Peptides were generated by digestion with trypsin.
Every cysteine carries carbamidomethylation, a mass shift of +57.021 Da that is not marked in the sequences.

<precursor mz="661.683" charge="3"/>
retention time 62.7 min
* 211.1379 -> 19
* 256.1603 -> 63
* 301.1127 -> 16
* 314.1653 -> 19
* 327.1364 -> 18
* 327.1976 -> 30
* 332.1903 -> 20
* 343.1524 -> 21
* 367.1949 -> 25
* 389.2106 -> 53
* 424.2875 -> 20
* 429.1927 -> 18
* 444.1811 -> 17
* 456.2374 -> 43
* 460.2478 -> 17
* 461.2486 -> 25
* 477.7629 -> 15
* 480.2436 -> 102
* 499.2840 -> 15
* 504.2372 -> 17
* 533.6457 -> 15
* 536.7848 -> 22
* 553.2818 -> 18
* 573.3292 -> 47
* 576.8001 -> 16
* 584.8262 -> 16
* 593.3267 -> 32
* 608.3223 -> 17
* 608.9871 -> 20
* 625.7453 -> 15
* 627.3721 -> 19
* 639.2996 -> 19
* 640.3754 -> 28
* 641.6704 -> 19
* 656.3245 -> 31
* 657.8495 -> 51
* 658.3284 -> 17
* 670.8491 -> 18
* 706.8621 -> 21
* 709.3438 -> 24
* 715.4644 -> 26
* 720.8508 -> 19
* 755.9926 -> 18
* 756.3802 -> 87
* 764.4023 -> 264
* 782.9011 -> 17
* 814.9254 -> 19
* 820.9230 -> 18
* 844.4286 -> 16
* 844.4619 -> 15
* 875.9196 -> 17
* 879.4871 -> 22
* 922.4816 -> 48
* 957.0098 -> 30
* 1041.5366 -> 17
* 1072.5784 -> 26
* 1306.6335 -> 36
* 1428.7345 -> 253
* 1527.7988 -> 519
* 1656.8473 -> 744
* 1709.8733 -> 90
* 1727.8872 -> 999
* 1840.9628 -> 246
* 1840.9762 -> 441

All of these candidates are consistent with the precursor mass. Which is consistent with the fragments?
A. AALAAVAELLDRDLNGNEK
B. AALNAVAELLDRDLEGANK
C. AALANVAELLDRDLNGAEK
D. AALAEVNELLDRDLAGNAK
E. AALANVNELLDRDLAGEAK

It's D: AALAEVNELLDRDLAGNAK. Matched b and y ions per candidate: 4 for A, 4 for B, 4 for C, 18 for D and 4 for E.

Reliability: 99%
Fragment annotation:
332.1903 → y3+
389.2106 → y4+
460.2478 → y5+
573.3292 → y6+
844.4619 → y8+
480.2436 → y9++
1072.5784 → y10+
536.7848 → y10++
593.3267 → y11++
657.8495 → y12++
1428.7345 → y13+
1527.7988 → y14+
764.4023 → y14++
1656.8473 → y15+
1727.8872 → y16+
1840.9762 → y17+
256.1603 → b3+
327.1976 → b4+
456.2374 → b5+
1709.8733 → y16-H2O+